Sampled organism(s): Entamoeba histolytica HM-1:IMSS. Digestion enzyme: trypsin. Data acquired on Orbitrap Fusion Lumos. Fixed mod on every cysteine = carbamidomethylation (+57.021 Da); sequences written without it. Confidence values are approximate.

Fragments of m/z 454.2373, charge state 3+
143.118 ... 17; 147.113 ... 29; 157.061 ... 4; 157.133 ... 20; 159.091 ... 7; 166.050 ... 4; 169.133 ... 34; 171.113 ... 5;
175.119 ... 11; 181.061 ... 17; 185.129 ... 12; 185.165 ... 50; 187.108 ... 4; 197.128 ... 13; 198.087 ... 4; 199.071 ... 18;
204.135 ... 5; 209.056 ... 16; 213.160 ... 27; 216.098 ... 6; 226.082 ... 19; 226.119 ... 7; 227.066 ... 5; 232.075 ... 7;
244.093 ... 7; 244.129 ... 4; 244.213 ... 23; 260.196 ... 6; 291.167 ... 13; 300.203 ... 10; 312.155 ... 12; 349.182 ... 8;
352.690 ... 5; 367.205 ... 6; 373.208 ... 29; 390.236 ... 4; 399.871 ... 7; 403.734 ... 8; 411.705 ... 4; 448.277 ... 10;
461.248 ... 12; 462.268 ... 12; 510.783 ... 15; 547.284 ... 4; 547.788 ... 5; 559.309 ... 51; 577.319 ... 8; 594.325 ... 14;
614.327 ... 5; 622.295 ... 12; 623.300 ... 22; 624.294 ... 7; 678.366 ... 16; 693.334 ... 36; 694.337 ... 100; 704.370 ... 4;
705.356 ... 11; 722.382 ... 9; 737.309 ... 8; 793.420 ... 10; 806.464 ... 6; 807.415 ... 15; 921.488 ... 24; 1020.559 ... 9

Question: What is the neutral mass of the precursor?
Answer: It comes to 1359.690 Da, via (m/z − 1.00728) × 3.

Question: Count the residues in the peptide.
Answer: 12 residues long.

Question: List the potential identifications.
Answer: ENPVDKTESTLK - 99%

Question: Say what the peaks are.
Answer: 559.309 = y10(2+), 373.208 = y10(3+), 147.113 = y1, 921.488 = y8, 226.082 = b2-18, 678.366 = y6, 510.783 = y9(2+), 461.248 = y8(2+), 312.155 = internal-PVD, 448.277 = y4, 1020.559 = y9, 577.319 = y5, 403.734 = y7(2+), 244.093 = b2, 260.196 = y2, 806.464 = y7, 216.098 = a2, 227.066 = b2-17